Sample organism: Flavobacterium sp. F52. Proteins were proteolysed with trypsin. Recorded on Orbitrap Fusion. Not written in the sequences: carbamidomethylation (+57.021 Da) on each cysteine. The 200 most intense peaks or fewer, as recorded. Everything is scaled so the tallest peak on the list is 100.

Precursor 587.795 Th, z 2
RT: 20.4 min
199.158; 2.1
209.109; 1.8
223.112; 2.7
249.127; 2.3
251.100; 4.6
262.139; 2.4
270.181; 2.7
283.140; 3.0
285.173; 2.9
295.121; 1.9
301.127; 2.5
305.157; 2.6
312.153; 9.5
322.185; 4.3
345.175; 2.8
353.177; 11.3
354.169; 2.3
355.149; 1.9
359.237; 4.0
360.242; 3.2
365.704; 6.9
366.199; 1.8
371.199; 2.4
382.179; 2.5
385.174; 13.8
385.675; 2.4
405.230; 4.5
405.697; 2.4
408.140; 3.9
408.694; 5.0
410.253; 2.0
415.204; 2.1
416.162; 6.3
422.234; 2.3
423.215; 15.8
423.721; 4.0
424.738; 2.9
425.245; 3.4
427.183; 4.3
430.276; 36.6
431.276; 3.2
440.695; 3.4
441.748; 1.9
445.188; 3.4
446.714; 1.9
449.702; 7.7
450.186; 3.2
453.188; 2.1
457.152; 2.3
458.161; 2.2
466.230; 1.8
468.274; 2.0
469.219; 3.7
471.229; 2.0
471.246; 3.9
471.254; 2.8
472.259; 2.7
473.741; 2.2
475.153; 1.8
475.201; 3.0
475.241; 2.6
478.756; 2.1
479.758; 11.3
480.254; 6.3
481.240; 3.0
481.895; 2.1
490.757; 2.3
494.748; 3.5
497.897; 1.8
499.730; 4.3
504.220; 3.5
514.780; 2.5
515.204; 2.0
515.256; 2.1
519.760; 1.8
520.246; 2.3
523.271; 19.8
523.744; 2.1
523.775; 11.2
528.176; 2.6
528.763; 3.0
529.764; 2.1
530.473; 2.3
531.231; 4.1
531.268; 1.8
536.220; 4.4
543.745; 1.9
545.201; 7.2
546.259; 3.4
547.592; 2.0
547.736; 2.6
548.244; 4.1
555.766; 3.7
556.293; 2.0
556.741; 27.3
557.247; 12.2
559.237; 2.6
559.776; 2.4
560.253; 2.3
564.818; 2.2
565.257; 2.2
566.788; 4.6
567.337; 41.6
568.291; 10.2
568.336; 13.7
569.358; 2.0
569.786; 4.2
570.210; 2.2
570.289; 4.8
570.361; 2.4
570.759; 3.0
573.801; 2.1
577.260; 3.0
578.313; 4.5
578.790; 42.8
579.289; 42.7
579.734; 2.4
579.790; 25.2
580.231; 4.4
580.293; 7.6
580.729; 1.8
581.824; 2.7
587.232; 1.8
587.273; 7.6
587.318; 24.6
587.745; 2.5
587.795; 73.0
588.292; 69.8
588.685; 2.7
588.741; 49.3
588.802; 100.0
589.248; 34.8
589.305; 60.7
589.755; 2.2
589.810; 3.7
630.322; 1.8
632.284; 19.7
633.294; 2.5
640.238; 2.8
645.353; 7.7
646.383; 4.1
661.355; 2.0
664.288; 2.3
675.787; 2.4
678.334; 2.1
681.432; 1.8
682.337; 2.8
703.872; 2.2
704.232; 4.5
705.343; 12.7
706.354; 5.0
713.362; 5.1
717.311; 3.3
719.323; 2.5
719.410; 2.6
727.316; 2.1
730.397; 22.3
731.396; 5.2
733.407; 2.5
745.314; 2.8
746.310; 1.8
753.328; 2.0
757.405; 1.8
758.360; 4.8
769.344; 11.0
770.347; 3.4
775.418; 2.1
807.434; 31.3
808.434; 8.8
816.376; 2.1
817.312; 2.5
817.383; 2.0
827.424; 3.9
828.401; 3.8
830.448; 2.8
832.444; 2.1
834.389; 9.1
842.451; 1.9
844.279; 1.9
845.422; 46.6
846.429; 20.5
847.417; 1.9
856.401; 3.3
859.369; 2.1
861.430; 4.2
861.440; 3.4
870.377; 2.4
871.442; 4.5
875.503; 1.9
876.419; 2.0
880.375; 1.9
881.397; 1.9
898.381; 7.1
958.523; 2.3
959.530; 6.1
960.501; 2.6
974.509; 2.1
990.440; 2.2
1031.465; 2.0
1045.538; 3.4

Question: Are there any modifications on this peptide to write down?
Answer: No, nothing to report.

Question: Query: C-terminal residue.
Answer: Arginine (R).

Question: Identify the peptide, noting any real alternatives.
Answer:
1) ESIDYHAALR 99%

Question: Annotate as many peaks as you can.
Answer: 359.237 [y3] | 430.276 [y4] | 567.337 [y5] | 730.397 [y6] | 365.704 [y6(2+)] | 845.422 [y7] | 423.215 [y7(2+)] | 479.758 [y8(2+)] | 1045.538 [y9] | 523.271 [y9(2+)] | 445.188 [b4] | 745.314 [b6] | 713.362 [y6-NH3] | 827.424 [y7-H2O] | 828.401 [y7-NH3] | 471.246 [y8-NH3(2+)] | 312.153 [b3-H2O] | 427.183 [b4-H2O] | 578.790 [p-H2O(2+)] | 587.795 [p(2+)] | 301.127 [internal-YH] | 423.721 [y7(2+) iso1] | 431.276 [y4 iso1] | 523.775 [y9(2+) iso1] | 568.336 [y5 iso1] | 579.289 [p-H2O(2+) iso1] | 579.790 [p-H2O(2+) iso2] | 580.293 [p-H2O(2+) iso3] | 588.292 [p(2+) iso1] | 731.396 [y6 iso1] | 846.429 [y7 iso1]

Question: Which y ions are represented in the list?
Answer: y3, y4, y5, y6, y7, y8 and y9.

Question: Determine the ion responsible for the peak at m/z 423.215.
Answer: That's y7(2+) at m/z 423.215, in other words the last 7 residues (DYHAALR), charge 2+.